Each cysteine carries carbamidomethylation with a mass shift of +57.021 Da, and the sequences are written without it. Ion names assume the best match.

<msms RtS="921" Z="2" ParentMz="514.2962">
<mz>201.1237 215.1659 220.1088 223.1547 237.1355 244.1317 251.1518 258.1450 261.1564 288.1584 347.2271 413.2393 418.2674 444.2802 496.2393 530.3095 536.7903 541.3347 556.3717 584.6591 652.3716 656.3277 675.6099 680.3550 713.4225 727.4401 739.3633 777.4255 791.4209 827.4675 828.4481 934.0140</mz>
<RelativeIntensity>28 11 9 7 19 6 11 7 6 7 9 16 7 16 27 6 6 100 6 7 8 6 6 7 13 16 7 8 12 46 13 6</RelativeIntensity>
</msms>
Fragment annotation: 541.3347: y4, 827.4675: y7, 201.1237: b2, 444.2802: y3, 347.2271: y2, 652.3716: y5-NH3, 258.1450: b3
ID: SLGTQPPK(lac)K
Confidence: 70%
Observed mass: 1026.578 Da

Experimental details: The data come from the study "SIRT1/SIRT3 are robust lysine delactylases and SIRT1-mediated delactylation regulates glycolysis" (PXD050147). Material from Homo sapiens was analysed. Sample conditions: strain: HepG2; material: cells; health: hepatoblastoma; genotype: SIRT1 knockout; extract: lysine lactylation peptide enrichment (pan anti-Kla). Proteins were subjected to digestion with trypsin. Instrument: Q Exactive HF (fragmentation by HCD).